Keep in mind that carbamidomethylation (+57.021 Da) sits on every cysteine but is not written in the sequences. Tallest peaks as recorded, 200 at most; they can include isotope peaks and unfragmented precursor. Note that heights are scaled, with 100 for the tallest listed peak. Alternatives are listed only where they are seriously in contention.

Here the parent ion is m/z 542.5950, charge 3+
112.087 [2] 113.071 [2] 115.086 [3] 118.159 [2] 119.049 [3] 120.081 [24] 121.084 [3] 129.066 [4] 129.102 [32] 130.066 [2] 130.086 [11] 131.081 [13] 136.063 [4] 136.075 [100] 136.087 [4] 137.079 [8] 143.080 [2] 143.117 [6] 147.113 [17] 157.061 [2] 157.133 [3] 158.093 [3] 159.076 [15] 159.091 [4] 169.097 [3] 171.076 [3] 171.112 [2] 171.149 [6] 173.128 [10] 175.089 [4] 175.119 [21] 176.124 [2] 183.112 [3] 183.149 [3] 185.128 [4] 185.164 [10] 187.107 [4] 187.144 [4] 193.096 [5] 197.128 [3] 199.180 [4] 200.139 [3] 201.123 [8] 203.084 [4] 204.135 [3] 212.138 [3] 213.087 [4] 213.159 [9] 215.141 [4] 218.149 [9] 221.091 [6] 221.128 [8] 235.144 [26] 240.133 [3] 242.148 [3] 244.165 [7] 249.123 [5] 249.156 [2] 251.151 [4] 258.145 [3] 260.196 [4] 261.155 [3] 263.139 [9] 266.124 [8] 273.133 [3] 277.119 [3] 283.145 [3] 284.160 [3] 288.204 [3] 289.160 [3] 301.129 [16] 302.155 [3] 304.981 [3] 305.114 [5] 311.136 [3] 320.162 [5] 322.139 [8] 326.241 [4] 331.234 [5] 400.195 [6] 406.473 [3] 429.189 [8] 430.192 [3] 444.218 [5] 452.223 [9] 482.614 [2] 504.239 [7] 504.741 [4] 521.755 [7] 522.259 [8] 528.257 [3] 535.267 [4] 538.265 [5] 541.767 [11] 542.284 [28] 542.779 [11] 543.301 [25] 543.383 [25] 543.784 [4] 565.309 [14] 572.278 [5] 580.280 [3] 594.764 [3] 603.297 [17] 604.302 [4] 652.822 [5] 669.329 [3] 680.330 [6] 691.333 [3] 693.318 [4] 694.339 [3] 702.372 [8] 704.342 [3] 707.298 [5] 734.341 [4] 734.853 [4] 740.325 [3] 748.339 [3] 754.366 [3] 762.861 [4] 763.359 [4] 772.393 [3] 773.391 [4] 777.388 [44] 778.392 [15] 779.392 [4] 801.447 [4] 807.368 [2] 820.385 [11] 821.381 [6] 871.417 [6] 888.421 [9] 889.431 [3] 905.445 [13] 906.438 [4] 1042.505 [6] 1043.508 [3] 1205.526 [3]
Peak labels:
* 175.12 = y1
* 289.16 = y2
* 452.22 = y3
* 565.31 = y4
* 680.33 = y5
* 777.39 = y6
* 905.45 = y7
* 1042.51 = y8
* 521.76 = y8^2
* 652.82 = y10^2
* 762.86 = y12^2
* 159.08 = b2
* 322.14 = b3
* 158.09 = y1-17
* 888.42 = y7-17
* 444.22 = y7-18^2
* 131.08 = a2
* 320.16 = internal GYV
* 400.20 = internal VYH
* 429.19 = internal YHQ
* 528.26 = internal VYHQ
* 112.09 = Imm-R-17
* 136.08 = Imm-Y
* 137.08 = Imm-Y+i
* 176.12 = y1+i
* 430.19 = internal YHQ+i
* 522.26 = y8^2+i
* 763.36 = y12^2+i
* 778.39 = y6+i
* 779.39 = y6+2i
* 889.43 = y7-17+i
* 1043.51 = y8+i
Candidate: TGYVYHQPDIYNR, 0.99
Elemental formula: C74H104N20O22
Calculated mass: 1624.7634 Da
Share of listed intensity explained: 36%
Cleavages seen: 11 of 12

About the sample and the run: Cleaved with trypsin. Fragmentation was carried out by HCD, with Q Exactive HF-X as the instrument.